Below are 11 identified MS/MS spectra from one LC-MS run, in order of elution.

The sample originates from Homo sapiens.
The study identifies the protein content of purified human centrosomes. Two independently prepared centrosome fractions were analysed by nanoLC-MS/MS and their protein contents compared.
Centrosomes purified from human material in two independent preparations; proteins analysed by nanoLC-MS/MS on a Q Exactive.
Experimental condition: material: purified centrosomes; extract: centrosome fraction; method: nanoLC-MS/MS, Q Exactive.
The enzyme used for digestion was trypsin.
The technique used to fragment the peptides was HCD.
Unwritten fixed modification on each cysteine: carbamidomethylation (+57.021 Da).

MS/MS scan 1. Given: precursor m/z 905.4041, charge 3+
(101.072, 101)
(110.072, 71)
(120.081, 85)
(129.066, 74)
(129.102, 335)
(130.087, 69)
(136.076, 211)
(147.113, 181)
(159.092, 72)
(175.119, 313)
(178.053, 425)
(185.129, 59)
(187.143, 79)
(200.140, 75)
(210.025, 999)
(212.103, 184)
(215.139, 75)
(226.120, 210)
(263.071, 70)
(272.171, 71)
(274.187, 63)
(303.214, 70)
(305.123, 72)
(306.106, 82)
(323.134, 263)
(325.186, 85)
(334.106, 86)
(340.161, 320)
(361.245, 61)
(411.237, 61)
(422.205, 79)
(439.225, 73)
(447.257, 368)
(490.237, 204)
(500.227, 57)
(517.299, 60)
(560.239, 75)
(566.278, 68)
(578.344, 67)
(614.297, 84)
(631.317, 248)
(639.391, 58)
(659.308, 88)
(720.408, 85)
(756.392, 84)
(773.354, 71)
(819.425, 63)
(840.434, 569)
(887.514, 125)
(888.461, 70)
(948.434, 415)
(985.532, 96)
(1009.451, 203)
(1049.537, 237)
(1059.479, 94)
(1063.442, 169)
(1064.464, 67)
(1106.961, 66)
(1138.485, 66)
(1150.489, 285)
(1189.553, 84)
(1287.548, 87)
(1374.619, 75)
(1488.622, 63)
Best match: NPQVASTWNEVNSHSN[Deamidated]AQCVSNNR (highly likely, 90%)
Formula: C109H168N38O42S
Calculated monoisotopic mass: 2713.1899 Da
Mass error: +0.2 ppm
Cleavages seen: 9 of 23
Precursor neutral mass: 2713.190 Da
Order not shown by the fragments: N1-P2, A5-V11, N12-S13, S15-N16, A17-V20, S21-N23
Peak identities: 948.43: y8, 340.16: b3, 175.12: y1, 1150.49: y10, 323.13: b3-NH3, 490.24: y4, 212.10: b2, 101.07: immonium Q, 1287.55: y11, 325.19: int(PQV), 422.21: b4-NH3, 439.23: b4, 159.09: immonium W, 110.07: immonium H, 1138.49: y20^2, 1488.62: y13, 411.24: a4

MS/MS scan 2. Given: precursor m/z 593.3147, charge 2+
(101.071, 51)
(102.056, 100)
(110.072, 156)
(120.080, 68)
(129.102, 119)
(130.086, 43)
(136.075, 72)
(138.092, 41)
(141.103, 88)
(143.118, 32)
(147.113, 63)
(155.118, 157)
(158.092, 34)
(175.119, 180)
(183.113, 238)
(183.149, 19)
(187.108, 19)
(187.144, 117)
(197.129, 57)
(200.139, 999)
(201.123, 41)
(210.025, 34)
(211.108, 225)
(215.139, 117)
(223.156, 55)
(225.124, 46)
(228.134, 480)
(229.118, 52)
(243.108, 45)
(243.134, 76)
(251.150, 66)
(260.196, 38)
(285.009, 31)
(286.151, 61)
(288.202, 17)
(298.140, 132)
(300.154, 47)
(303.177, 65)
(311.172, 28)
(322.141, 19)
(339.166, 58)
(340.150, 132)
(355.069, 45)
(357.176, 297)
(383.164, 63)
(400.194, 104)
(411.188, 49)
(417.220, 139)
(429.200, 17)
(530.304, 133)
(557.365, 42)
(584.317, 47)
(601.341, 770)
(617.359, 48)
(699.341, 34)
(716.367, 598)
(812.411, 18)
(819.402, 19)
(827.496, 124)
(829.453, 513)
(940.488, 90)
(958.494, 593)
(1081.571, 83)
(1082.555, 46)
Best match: NLEIDALNQR (almost certain, 99%)
Formula: C49H84N16O18
Calculated monoisotopic mass: 1184.6149 Da
Mass error: -0.1 ppm
Cleavages seen: 8 of 9
Precursor neutral mass: 1184.615 Da
Order not shown by the fragments: N1-L2
Peak identities: 200.14: a2, 601.34: y5, 716.37: y6, 958.49: y8, 829.45: y7, 228.13: b2, 357.18: b3, 211.11: b2-NH3, 175.12: y1, 417.22: y3, 530.30: y4, 340.15: b3-NH3, 215.14: int(LE-CO), 400.19: y3-NH3, 102.06: immonium E, 940.49: y8-H2O, 243.13: int(LE), 303.18: y2, 286.15: y2-NH3, 339.17: b3-H2O, 229.12: int(ID), 101.07: immonium Q, 300.15: int(IDA), 225.12: int(LE-H2O), 243.11: int(NQ), 201.12: int(ID-CO), 158.09: y1-NH3, 699.34: y6-NH3, 429.20: int(EIDA)

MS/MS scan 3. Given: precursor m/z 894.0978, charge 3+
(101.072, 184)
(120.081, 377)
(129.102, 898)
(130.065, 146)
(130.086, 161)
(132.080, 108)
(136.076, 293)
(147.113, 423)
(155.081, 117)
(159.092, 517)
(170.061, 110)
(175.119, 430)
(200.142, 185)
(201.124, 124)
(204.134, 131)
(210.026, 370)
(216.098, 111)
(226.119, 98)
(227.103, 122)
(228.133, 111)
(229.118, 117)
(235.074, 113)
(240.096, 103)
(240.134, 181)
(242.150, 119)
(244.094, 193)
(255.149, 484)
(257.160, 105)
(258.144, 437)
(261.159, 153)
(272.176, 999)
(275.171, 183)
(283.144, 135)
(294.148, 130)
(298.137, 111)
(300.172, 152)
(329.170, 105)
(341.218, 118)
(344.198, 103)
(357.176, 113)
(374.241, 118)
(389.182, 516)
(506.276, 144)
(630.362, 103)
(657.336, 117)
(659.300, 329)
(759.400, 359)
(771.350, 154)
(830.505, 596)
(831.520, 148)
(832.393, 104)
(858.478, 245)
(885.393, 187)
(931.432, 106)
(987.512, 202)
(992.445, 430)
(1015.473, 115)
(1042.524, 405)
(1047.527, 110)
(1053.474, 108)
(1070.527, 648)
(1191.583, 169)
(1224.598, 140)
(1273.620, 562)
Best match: WLELNREEPGPEDQEVEQQVQK (highly likely, 90%)
Formula: C115H178N32O42
Calculated monoisotopic mass: 2679.2776 Da
Mass error: -2.3 ppm
Cleavages seen: 9 of 21
Precursor neutral mass: 2679.272 Da
Order not shown by the fragments: W1-L2, E3-E8, P9-G10, P11-Q14, E15-V16
Peak identities: 272.18: a2, 129.10: y1-H2O, 1070.53: b8, 159.09: immonium W, 258.14: y2-NH3, 147.11: y1, 759.40: y6, 987.51: y8, 101.07: immonium Q, 275.17: y2, 130.09: y1-NH3, 300.17: b2, 1224.60: b10, 374.24: y3, 357.18: int(ELN), 257.16: y2-H2O, 630.36: y5

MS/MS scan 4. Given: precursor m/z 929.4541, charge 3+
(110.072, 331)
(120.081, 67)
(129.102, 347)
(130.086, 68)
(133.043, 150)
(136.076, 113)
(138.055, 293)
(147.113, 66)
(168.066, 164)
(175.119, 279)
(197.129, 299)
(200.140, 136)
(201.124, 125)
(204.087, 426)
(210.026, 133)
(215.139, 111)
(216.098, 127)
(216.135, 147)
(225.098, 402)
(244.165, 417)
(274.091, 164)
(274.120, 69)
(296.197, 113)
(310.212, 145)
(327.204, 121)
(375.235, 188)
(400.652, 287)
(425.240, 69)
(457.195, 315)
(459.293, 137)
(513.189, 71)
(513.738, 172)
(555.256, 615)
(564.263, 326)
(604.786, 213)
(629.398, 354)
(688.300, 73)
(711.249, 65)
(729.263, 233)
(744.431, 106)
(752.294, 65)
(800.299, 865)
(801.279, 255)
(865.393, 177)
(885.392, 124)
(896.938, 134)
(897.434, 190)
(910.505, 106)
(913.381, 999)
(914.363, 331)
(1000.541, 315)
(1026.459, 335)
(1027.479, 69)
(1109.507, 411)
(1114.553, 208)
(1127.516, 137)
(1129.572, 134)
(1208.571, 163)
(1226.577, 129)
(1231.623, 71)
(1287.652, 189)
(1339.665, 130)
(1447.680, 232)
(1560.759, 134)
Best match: HSQCSEAIITVLCGTEGAQDGLSKPK (almost certain, 99%)
Formula: C115H192N34O42S2
Calculated monoisotopic mass: 2785.3375 Da
Mass error: +1.1 ppm
Cleavages seen: 17 of 25
Precursor neutral mass: 2785.340 Da
Order not shown by the fragments: H1-S2, Q3-C4, S5-E6, G14-T15, G17-Q19, G21-L22, S23-K24
Peak identities: 913.38: b8, 800.30: b7, 555.26: b10-H2O^2, 244.17: y2, 1109.51: b10-H2O, 225.10: b2, 629.40: y6, 129.10: y1-H2O, 1026.46: b9, 110.07: immonium H, 564.26: b10^2, 457.20: b8^2, 1000.54: y10, 197.13: int(IT-H2O), 400.65: b7^2, 729.26: b6, 1447.68: y14, 604.79: b11-H2O^2, 1287.65: y13, 513.74: b9^2, 1208.57: b11-H2O, 133.04: immonium C(cam), 216.14: int(SK), 459.29: y4, 1127.52: b10, 1560.76: y15, 1129.57: y11, 1339.67: b12, 1226.58: b11, 216.10: int(SQ), 201.12: int(TV), 885.39: b16-NH3^2, 215.14: int(IT), 744.43: y7, 513.19: b4, 274.12: int(LC), 130.09: y1-NH3, 147.11: y1, 711.25: b6-H2O

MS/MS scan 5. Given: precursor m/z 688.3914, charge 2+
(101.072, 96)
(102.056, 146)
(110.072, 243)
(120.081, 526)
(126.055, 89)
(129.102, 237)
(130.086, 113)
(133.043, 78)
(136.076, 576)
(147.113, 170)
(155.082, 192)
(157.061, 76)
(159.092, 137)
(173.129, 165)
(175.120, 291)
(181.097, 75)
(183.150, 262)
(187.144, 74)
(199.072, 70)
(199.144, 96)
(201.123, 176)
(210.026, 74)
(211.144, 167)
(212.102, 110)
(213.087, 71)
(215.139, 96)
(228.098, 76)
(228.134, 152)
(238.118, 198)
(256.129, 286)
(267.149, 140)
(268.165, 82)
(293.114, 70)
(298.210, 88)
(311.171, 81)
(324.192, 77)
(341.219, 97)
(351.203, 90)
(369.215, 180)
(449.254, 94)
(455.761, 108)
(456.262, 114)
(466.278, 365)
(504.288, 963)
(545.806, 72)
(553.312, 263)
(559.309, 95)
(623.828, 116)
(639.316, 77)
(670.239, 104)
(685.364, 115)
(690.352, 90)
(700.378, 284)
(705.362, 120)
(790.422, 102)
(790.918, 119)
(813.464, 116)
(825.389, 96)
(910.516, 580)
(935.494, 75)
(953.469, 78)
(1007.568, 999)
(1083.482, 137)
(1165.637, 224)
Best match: LPGTPPLFSPPPR (almost certain, 99%)
Formula: C66H102N16O16
Calculated monoisotopic mass: 1374.7660 Da
Mass error: +1.7 ppm
Cleavages seen: 10 of 12
Precursor neutral mass: 1374.768 Da
Order not shown by the fragments: L1-P2
Peak identities: 1007.57: b10, 504.29: y9^2, 910.52: b9, 120.08: immonium F, 466.28: y4, 175.12: y1, 256.13: int(PGT), 700.38: y6, 553.31: y5, 183.15: a2, 1165.64: y11, 238.12: int(PGT-H2O), 155.08: int(PG), 369.22: b4, 211.14: b2, 813.46: y7, 456.26: y8^2 M+1, 455.76: y8^2, 341.22: a4, 449.25: y4-NH3, 351.20: b4-H2O, 268.17: b3, 545.81: y10-H2O^2

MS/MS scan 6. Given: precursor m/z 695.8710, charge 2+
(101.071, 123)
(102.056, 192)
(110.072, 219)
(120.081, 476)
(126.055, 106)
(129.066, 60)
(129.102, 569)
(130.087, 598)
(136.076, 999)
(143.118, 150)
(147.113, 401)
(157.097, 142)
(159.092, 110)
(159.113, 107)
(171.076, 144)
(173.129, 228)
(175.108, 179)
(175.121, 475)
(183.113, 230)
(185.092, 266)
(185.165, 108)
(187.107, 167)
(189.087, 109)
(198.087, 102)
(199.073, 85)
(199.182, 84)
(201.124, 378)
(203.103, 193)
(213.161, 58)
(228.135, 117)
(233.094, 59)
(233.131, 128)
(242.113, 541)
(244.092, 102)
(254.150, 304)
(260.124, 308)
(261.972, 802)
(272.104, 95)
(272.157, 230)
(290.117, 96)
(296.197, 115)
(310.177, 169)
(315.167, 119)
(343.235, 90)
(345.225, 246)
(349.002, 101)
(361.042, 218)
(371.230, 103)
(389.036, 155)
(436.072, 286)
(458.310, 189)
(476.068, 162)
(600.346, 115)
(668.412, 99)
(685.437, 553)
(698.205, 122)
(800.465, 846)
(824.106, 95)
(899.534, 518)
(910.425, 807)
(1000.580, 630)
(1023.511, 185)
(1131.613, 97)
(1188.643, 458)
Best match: TTGMTVDQVLGIR (almost certain, 99%)
Formula: C58H103N17O20S
Calculated monoisotopic mass: 1389.7286 Da
Mass error: -0.8 ppm
Cleavages seen: 9 of 12
Precursor neutral mass: 1389.727 Da
Order not shown by the fragments: Q8-V9, G11-I12
Peak identities: 800.47: y7, 1000.58: y9, 685.44: y6, 242.11: b3-H2O, 899.53: y8, 175.12: y1, 1188.64: y11, 260.12: b3, 185.09: b2-H2O, 345.23: y3, 203.10: b2, 458.31: y4, 175.11: a2, 101.07: immonium Q, 668.41: y6-NH3, 1131.61: y10, 290.12: int(TGM)

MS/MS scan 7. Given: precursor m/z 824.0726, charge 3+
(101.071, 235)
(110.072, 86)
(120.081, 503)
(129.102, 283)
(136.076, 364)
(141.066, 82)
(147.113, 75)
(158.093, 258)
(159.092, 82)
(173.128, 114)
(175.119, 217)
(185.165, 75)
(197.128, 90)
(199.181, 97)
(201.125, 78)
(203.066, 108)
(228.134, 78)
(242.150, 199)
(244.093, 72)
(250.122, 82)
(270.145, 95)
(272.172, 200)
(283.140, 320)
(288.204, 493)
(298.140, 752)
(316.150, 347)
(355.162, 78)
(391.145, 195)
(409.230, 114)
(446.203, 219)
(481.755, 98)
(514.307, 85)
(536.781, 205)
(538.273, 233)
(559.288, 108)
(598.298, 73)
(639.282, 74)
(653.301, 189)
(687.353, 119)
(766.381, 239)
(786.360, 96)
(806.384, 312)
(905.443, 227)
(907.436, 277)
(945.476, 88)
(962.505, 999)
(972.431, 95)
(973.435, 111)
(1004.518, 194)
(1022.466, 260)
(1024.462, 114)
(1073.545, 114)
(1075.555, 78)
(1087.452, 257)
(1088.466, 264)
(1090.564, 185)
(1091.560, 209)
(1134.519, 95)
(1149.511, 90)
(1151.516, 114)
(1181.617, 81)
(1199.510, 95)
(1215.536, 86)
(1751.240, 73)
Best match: NAPGQYIQCFTVQPVLDEHPR selected as M+1 (highly likely, 90%)
Formula: C109H165N31O33S
Calculated monoisotopic mass: 2468.1907 Da
Cleavages seen: 9 of 20
Precursor neutral mass: 2469.196 Da (M+1 peak)
Order not shown by the fragments: N1-P3, G4-V12, P14-V15
Peak identities: 962.51: y8, 120.08: immonium F, 136.08: immonium Y, 283.14: b3, 158.09: a2, 766.38: y6, 101.07: immonium Q, 538.27: y4, 446.20: int(PGQY), 175.12: y1, 1091.56: y9 M+1, 536.78: y9-H2O^2, 272.17: y2, 653.30: y5, 1090.56: y9, 1073.55: y9-NH3, 409.23: y3, 559.29: int(PGQYI), 481.76: y8^2, 945.48: y8-NH3, 110.07: immonium H

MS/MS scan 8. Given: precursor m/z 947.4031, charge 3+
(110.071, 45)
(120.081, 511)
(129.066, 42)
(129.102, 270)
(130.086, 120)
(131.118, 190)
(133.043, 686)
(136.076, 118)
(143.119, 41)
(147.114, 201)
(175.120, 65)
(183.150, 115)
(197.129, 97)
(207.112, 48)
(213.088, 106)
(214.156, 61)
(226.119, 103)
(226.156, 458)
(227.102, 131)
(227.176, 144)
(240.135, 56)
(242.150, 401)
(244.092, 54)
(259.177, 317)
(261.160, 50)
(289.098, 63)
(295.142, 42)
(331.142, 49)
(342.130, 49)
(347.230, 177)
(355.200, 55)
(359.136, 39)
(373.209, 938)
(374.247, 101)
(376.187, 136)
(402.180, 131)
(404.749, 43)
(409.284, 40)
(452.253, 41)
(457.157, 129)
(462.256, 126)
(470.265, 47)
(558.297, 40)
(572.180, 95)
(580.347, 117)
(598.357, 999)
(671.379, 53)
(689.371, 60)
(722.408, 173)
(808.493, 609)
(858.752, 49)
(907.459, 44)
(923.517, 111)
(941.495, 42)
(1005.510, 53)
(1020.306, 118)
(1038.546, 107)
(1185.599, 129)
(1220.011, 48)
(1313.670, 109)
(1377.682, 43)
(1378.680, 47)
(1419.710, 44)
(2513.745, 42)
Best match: AGLCPDEDDM[Oxidation]EGDSFFDDPIPKPEK (highly likely, 90%)
Formula: C121H178N28O47S2
Calculated monoisotopic mass: 2839.1841 Da
Mass error: +1.2 ppm
Cleavages seen: 11 of 24
Precursor neutral mass: 2839.187 Da
Order not shown by the fragments: A1-G2, P5-D13, S14-F15, P19-I20, P21-K22, P23-E24
Peak identities: 598.36: y5, 373.21: y3, 133.04: immonium C(cam), 808.49: y7, 120.08: immonium F, 226.16: int(PK), 242.15: b3, 129.10: y1-H2O, 147.11: y1, 227.10: int(PE), 402.18: b4, 1185.60: y10, 457.16: int(PDED), 462.26: y8^2, 130.09: y1-NH3, 580.35: y5-H2O, 923.52: y8, 1038.55: y9, 213.09: int(PD), 572.18: int(PDEDD), 214.16: a3, 355.20: y3-H2O, 331.14: int(GLC), 342.13: int(PDE), 1220.01: y21^2, 1419.71: y12, 404.75: y7^2, 295.14: int(FF), 129.07: b2, 452.25: int(PKPE)

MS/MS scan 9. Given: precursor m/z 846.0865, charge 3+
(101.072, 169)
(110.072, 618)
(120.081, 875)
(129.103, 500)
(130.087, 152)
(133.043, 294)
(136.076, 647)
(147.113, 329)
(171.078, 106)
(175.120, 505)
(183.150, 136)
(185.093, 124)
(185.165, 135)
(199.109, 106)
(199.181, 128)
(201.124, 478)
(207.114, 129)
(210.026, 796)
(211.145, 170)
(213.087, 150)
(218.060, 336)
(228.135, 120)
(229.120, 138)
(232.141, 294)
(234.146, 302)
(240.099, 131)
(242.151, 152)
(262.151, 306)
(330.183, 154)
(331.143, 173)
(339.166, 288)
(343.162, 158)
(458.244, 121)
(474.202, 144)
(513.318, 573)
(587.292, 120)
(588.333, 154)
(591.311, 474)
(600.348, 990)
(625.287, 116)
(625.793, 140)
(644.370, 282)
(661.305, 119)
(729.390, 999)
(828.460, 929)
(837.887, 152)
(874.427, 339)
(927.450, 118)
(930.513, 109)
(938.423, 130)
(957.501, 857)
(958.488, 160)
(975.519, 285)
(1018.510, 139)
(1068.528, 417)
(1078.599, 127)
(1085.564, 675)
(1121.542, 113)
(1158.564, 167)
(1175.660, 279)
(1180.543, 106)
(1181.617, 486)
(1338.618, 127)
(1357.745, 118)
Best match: CGLDLNQHELSAIQEVESPAIGR (almost certain, 99%)
Formula: C106H174N32O38S
Calculated monoisotopic mass: 2535.2388 Da
Mass error: -0.4 ppm
Cleavages seen: 13 of 22
Precursor neutral mass: 2535.238 Da
Order not shown by the fragments: C1-G2, D4-H8, E9-L10, S11-A12, P19-I21
Peak identities: 729.39: y7, 600.35: y6, 828.46: y8, 957.50: y9, 1085.56: y10, 110.07: immonium H, 513.32: y5, 175.12: y1, 1181.62: y11-NH3, 201.12: int(LS), 591.31: y11-NH3^2, 1068.53: y10-NH3, 218.06: b2, 133.04: a1, 232.14: y2, 331.14: b3, 101.07: immonium Q, 343.16: int(DLN), 242.15: int(IQ), 625.79: b11-H2O^2 M+1, 229.12: int(LD), 938.42: b8, 1338.62: b12, 185.09: int(SP), 228.14: int(LN), 661.31: b12-NH3^2, 625.29: b11-H2O^2, 1180.54: b10

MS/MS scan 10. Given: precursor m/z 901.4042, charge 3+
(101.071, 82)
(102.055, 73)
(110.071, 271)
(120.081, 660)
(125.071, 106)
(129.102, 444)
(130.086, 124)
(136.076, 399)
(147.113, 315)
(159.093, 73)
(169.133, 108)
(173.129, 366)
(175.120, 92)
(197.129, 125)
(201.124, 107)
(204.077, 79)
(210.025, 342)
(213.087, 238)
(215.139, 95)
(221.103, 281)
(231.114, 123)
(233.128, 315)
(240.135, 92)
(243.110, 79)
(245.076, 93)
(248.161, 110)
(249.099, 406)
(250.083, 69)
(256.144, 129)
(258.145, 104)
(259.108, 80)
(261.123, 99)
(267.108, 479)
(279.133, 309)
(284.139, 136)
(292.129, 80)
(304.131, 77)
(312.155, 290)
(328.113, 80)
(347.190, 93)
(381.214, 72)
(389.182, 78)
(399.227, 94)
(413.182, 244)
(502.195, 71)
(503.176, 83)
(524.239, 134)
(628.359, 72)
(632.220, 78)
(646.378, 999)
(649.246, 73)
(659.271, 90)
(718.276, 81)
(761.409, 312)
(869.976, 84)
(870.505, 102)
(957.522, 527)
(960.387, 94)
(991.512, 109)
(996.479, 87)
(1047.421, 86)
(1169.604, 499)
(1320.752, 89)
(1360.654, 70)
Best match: QFDEESLESFSSM[Oxidation]PDPVDPTTVTK (highly likely, 90%)
Formula: C116H176N26O46S
Calculated monoisotopic mass: 2701.1953 Da
Mass error: -1.7 ppm
Cleavages seen: 7 of 23
Precursor neutral mass: 2701.191 Da
Order not shown by the fragments: Q1-E5, S6-M13, P14-D15, P16-V17, P19-V22
Peak identities: 646.38: y6, 120.08: immonium F, 957.52: y9, 1169.60: y11, 129.10: y1-H2O, 147.11: y1, 761.41: y7, 312.16: int(DPV), 130.09: y1-NH3, 248.16: y2, 399.23: int(PTTV), 960.39: b8-H2O, 1047.42: b9-H2O, 503.18: b4-NH3, 101.07: a1, 259.11: b2-NH3, 632.22: b5-NH3, 649.25: b5, 102.06: immonium E, 502.20: b4-H2O

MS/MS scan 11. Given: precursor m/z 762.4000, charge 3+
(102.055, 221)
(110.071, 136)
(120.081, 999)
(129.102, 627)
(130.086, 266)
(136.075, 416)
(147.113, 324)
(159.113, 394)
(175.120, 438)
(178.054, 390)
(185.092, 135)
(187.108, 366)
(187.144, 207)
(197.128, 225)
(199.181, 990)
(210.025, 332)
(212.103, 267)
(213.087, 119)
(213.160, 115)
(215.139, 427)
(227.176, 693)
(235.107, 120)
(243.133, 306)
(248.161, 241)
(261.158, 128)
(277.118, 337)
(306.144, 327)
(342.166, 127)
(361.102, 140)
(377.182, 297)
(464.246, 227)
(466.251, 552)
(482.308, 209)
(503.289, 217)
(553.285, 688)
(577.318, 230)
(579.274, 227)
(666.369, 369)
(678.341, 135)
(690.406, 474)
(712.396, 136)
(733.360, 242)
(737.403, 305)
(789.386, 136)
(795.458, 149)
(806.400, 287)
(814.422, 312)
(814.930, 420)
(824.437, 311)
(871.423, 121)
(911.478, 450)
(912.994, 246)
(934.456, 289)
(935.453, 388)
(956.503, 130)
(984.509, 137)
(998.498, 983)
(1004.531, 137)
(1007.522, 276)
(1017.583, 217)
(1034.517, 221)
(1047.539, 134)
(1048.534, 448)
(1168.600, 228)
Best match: LLFEIGSLDEGISSSAISPHGR (almost certain, 99%)
Formula: C100H161N27O34
Calculated monoisotopic mass: 2284.1699 Da
Mass error: +3.6 ppm
Cleavages seen: 11 of 21
Precursor neutral mass: 2284.178 Da
Order not shown by the fragments: F3-E4, I5-E10, G11-I12, P19-G21
Peak identities: 120.08: immonium F, 199.18: a2, 998.50: y10, 227.18: b2, 553.29: y5, 466.25: y4, 911.48: y9, 175.12: y1, 666.37: y6, 824.44: y8, 737.40: y7, 1168.60: y12, 102.06: immonium E, 503.29: b4, 110.07: immonium H